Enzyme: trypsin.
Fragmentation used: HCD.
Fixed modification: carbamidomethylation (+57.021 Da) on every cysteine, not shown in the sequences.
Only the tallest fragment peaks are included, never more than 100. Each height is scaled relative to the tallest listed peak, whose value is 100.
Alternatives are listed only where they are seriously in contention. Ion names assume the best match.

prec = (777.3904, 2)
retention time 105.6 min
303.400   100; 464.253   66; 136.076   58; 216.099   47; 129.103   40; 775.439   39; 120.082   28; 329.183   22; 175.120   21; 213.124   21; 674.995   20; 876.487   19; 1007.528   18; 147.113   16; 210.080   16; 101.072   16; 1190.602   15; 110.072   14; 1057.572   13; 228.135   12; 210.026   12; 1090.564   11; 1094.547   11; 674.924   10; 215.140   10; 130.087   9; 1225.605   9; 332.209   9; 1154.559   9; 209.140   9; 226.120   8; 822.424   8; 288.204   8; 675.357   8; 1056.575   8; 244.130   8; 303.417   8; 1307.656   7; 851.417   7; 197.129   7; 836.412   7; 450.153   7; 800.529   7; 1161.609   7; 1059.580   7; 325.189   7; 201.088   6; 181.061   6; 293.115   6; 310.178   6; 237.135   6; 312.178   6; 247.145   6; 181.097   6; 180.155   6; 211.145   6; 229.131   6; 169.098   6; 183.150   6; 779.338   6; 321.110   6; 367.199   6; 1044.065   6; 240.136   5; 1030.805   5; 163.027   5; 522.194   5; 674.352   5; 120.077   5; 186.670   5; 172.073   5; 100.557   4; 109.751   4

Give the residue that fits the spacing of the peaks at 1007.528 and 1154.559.
With a residue mass of 147.035, methionine (M) with oxidation matches the gap of 147.031.

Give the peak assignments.
| m/z | ion |
|---|---|
| 147.11 | y1 +K |
| 310.18 | y2 +Y |
| 367.20 | y3 +G |
| 464.25 | y4 +P |
| 775.44 | y7 +PTL |
| 876.49 | y8 +T |
| 1007.53 | y9 +M |
| 1154.56 | y10 +M(ox) |
| 1225.61 | y11 +A |
| 216.10 | b2 +TN |
| 329.18 | b3 +L |
| 129.10 | y1-H2O |
| 130.09 | y1-NH3 |
| 1090.56 | y10-CH4SO |
| 1161.61 | y11-CH4SO |
| 136.08 | immonium Y |

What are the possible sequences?
TNLAM(ox)MTPTLPGYK
Estimated confidence: very strong

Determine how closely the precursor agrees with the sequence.
The theoretical value, m/z 777.3887, yields a relative error of +2.1 ppm.